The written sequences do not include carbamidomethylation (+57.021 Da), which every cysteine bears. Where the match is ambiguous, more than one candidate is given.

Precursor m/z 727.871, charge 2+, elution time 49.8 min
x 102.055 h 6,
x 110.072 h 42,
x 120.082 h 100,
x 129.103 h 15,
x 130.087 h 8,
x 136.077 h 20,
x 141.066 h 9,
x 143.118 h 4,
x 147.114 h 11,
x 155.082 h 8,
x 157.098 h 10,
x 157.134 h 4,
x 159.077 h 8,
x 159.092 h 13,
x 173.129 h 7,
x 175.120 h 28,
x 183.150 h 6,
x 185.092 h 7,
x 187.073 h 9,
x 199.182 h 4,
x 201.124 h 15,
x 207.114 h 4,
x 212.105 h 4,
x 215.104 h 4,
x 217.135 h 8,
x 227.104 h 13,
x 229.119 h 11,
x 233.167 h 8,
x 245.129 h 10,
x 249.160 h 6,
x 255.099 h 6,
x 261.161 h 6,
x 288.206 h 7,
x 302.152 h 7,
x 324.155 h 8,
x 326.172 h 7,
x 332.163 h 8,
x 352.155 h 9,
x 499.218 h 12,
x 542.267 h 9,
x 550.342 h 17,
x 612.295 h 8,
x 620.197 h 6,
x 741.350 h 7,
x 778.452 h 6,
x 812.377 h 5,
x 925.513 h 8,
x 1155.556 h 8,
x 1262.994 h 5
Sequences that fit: {"ADLDDFIDVYLR": "99%"}
Modifications: none; Molecular formula: C66H99N15O22; Explained intensity: 38%; Bond coverage: 7 of 11; Protein: Innexin (inx, A0A419PPW6); Location: 1041-1052; Observed mass: 1453.727 Da; Order not fixed by the main ion series: A1-D2, I7-D8, V9-Y10
Assigned peaks: 120.082: imm(F), 136.077: imm(Y), 159.077: a_2, 175.120: y_1, 187.073: b_2, 288.206: y_2, 550.342: y_4, 778.452: y_6, 925.513: y_7, 1155.556: y_9

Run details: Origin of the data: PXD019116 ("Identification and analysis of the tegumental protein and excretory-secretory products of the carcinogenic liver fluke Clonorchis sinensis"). Species listed for the study: Rattus norvegicus and Clonorchis sinensis. Recorded for this sample: time: adult stage. Digest: trypsin. Instrument for these spectra: LTQ Orbitrap Elite.